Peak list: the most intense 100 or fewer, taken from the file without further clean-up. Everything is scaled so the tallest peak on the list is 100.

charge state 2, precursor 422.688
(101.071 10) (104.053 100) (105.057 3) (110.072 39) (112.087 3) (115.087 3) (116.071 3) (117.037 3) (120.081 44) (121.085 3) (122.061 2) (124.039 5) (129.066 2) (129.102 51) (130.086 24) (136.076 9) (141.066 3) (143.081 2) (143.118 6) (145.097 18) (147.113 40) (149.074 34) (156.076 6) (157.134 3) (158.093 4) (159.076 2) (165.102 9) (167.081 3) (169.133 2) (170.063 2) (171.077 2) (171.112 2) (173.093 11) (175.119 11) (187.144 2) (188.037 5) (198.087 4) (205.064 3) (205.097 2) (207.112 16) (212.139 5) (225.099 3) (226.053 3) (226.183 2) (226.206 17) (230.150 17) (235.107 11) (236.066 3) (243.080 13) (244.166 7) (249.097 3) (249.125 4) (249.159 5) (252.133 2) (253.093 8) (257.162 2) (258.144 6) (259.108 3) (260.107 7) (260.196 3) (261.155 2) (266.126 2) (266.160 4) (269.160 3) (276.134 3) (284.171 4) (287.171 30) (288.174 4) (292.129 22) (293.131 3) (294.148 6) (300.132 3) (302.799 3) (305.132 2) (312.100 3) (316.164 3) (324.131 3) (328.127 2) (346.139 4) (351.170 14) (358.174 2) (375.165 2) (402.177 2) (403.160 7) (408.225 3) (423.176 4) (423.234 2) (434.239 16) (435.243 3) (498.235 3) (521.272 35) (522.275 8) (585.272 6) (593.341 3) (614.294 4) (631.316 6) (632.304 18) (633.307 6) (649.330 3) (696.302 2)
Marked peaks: {"101.071": "imm Q", "104.053": "imm M", "105.057": "imm M M+1", "120.081": "imm F", "121.085": "imm F M+1", "129.102": "y1-H2O", "130.086": "y1-NH3", "147.113": "y1", "230.150": "y2-CH4SO", "243.080": "b2-NH3", "260.107": "b2", "287.171": "y3-CH4SO", "288.174": "y3-CH4SO M+1", "292.129": "int SFG", "293.131": "int SFG M+1", "294.148": "y2", "351.170": "y3", "434.239": "y4-CH4SO", "435.243": "y4-CH4SO M+1", "498.235": "y4", "521.272": "y5-CH4SO", "522.275": "y5-CH4SO M+1", "585.272": "y5", "649.330": "y6-CH4SO", "696.302": "y6-NH3"}
Proposed peptide: MQSFGM(ox)K (99%)
Modifications: oxidation on M6
Calculated monoisotopic mass: 843.3619 Da
Explained intensity: 53%
Protein match: D-3-phosphoglycerate dehydrogenase (PHGDH, O43175)
Order not shown by the fragments: M1-Q2

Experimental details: Sample from Homo sapiens. Sample details: strain: HEK293T; material: whole-cell lysate; extract: none (whole-cell digest); pool: Control-PEROXO and HA-PEROXO cells combined, high pH fractionated. Proteolytic enzyme: trypsin. Run on Q Exactive HF-X.